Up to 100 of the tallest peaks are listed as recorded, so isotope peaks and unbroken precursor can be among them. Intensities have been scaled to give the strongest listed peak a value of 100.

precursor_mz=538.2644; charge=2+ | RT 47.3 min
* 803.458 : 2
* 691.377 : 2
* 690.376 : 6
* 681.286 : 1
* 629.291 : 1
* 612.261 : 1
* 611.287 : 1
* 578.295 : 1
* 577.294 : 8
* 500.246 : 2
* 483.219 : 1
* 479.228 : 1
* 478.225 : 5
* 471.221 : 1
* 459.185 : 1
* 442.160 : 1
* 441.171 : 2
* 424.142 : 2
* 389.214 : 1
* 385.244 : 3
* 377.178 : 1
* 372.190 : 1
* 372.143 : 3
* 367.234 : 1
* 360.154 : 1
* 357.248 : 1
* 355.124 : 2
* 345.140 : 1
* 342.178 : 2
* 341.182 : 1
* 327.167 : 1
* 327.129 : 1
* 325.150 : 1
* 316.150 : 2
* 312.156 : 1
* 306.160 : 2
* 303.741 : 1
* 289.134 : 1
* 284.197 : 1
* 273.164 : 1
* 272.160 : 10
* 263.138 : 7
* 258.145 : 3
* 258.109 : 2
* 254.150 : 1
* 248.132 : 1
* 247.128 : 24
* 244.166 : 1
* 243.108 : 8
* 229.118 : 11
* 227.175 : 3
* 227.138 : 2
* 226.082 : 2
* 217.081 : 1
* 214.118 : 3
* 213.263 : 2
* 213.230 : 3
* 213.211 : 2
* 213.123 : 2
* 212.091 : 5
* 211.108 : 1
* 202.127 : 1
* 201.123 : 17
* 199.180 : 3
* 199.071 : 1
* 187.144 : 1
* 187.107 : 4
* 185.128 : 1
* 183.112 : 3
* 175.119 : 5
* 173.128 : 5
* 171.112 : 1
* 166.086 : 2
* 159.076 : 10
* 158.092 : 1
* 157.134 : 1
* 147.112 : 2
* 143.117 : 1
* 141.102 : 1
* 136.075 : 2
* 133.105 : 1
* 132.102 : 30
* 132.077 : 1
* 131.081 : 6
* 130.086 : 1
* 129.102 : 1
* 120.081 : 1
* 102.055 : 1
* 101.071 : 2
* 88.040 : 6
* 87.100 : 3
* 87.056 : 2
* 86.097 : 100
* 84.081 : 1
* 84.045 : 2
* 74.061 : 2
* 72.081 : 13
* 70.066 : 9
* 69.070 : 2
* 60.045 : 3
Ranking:
1) SAVNQESIDL	90%
Formula: C44H74N12O19 | Calculated monoisotopic mass: 1074.5193 Da | Mass error: -4.7 ppm | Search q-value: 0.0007 | Observed mass: 1074.514 Da | Residues whose order the peaks leave open: S1-A2, S7-I8
Identified fragments:
86.097 → Imm-L/I
132.102 → y1
247.128 → y2
201.123 → internal SI
72.081 → Imm-V
229.118 → y2-H2O
159.076 → b2
243.108 → internal NQ
131.081 → a2
88.040 → Imm-D
173.128 → internal SI-CO
87.100 → Imm-L/I 13C
60.045 → a1
258.145 → b3
183.112 → internal SI-H2O
214.118 → internal VN
316.150 → internal SID
101.071 → Imm-Q
84.045 → Imm-E-H2O
342.178 → internal VNQ
258.109 → internal QE
500.246 → b5
87.056 → Imm-N
248.132 → y2 13C
372.190 → b4
483.219 → b5-NH3
327.129 → internal QES-H2O
102.055 → Imm-E
459.185 → internal NQES
171.112 → internal AV
345.140 → internal QES
133.105 → y1 13C
629.291 → b6
143.117 → internal AV-CO
202.127 → internal SI 13C
199.071 → internal ES-H2O
217.081 → internal ES
471.221 → internal VNQE
612.261 → b6-NH3
Likely co-fragmented peptide: TGILLVTSDR/2 at m/z 537.81, with y1 175.119, b3 272.160, y3 377.178, b4 385.244, y4 478.225, y5 577.294, y6 690.376, y7 803.458

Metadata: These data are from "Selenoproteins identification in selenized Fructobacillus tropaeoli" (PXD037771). The sample analysed here came from Fructobacillus tropaeoli. Sample conditions: strain: CRL 2034; material: cell-free extract; medium: MRSf; time: 24 h growth; extract: size-exclusion chromatography selenium peak fraction, trypsin digest. Cleaved with trypsin. The mass spectrometer used was Q Exactive HF, with HCD as the fragmentation method.